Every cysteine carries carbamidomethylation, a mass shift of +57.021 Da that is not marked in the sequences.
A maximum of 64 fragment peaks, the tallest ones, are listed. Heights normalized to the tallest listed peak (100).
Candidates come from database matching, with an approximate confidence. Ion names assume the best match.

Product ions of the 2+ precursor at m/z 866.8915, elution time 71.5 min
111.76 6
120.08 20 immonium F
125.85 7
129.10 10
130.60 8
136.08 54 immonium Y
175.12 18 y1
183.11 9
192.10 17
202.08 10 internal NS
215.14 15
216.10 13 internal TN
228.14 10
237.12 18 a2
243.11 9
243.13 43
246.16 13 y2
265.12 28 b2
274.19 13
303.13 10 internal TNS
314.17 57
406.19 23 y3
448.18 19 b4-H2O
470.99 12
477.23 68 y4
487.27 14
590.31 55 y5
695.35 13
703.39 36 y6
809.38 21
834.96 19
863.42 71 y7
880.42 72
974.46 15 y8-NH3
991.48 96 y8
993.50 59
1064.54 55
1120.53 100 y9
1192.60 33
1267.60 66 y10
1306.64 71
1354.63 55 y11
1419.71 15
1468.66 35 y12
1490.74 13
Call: YTNSFEQCIIACAR
P(correct): 99%
Other possibilities: none found
Modifications: only the fixed ones
Elemental formula: C73H113N21O24S2
Precursor mass error: -1.4 ppm
Share of listed intensity explained: 58%
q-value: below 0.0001
Protein: Cysteine repeat modular protein B (TGRH88_015880, A0A7J6KC99)
Organism: Toxoplasma gondii
Precursor neutral mass: 1731.768 Da

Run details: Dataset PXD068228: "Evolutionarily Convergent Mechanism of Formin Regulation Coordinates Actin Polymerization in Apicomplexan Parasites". Source organism: Toxoplasma gondii ME49. Conditions of this sample: strain: ME49; extract: in-gel tryptic digest. Digested with trypsin. Which instrument? Orbitrap Eclipse.